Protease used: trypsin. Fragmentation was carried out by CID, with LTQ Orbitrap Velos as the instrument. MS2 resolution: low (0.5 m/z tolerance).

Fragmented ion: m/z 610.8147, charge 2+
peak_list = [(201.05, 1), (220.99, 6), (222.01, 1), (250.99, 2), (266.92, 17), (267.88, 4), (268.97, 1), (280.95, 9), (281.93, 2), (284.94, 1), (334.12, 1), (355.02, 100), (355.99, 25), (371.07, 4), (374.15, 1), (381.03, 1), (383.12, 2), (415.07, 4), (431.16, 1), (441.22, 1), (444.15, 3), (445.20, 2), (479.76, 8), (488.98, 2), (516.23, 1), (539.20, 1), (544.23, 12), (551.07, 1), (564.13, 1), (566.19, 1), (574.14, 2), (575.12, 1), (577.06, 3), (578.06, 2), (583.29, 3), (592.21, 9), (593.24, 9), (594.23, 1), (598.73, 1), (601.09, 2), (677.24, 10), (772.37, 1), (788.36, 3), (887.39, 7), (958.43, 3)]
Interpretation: IM[Oxidation]GLLPFVAED
Match probability: 90%
Mods: oxidation on M2
Chemical formula: C56H89N11O17S
Calculated mass: 1219.6159 Da
Matched intensity: 14%
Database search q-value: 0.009
Measured neutral mass: 1219.615 Da
Order not fixed by the main ion series: I1-L5, P6-F7, E10-D11
Annotation: 544.23 is b5 | 677.24 is y6 | 887.39 is b8 | 415.07 is y4-H2O | 958.43 is b9 | 788.36 is b7